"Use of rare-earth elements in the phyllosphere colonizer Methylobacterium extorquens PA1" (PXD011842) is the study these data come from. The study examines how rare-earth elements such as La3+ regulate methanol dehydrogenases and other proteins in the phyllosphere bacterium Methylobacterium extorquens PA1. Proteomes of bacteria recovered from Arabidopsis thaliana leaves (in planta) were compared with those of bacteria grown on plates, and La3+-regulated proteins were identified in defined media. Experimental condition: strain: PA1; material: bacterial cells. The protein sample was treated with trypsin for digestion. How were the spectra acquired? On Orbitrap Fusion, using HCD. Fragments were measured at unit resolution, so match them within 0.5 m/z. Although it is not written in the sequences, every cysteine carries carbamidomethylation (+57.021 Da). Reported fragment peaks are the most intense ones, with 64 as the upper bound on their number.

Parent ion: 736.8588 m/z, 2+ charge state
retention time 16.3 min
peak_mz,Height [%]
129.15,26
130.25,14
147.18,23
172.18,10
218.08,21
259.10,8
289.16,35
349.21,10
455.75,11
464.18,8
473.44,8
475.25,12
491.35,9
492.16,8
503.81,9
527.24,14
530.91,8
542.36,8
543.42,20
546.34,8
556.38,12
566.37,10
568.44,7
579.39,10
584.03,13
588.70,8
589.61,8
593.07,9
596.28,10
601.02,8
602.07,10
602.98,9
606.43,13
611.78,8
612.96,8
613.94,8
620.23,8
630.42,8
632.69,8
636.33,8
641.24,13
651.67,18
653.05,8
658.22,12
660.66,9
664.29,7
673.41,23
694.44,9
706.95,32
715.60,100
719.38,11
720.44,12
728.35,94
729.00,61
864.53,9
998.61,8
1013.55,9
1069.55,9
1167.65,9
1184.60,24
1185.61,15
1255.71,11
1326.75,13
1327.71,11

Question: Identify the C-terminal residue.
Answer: Lysine, written K.

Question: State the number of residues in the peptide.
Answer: Residues: 14.

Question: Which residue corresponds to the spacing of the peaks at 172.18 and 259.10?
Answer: The residue mass of serine (S) is 87.03, which matches the gap of 86.92.

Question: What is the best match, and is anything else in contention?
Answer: (+43.01)-QSENRPTAAADAAK
ID confidence: 0.90

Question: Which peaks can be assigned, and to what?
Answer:
728.35 precursor-18^2
289.16 y3
129.15 y1-18
1184.60 b11
147.18 y1
218.08 y2
543.42 y11^2
651.67 y13^2
1185.61 b11 isotope
1326.75 b13
641.24 b5-17
658.22 b5
475.25 y5
1255.71 b12
1327.71 b13 isotope
172.18 b1
1069.55 b10
1167.65 b11-17
998.61 b9
630.42 a5
546.34 y6
464.18 b8^2
259.10 b2

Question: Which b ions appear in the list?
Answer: b1, b2, b5, b8, b9, b10, b11, b12 and b13.

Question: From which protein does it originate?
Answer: Uncharacterized protein (KEC54_21510, A0AAX3WC83), residues 141 to 154.